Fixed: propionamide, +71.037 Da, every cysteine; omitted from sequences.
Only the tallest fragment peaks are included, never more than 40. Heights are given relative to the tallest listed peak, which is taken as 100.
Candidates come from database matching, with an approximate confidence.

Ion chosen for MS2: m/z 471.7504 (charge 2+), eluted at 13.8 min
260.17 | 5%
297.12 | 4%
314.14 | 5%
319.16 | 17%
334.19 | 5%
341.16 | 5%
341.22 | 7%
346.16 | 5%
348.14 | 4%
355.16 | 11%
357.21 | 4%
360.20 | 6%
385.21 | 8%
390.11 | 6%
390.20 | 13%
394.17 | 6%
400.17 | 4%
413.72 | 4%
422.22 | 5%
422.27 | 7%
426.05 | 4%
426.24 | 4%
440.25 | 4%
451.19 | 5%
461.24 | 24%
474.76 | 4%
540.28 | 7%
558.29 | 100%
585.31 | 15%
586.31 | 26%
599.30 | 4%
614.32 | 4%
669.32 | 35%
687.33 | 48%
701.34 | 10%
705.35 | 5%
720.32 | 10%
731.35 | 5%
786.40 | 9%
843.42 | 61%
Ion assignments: {"y3": 319.16, "PAAD internal": 355.16, "a4": 357.21, "b4": 385.21, "y4": 390.20, "y9^2+": 422.22, "y5": 461.24, "y6-18": 540.28, "y6": 558.29, "y7-18": 669.32, "y7": 687.33, "y8": 786.40, "y9": 843.42}
Top hit: VGVEPAADGK, near certain
PTMs: none; Monoisotopic mass: 941.4818 Da; Precursor mass error: +4.7 ppm; Matched intensity: 66%; Species: Homo sapiens; Measured neutral mass: 941.486 Da; Specificity: one end was not made by the enzyme

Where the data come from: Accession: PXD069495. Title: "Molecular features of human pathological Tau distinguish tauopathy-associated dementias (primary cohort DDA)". The analysed material came from Homo sapiens. Experimental condition: material: cerebral cortex; clinical group: chronic traumatic encephalopathy; extract: sarkosyl-insoluble fraction. Enzyme used for proteolysis: trypsin. Recorded on timsTOF Pro.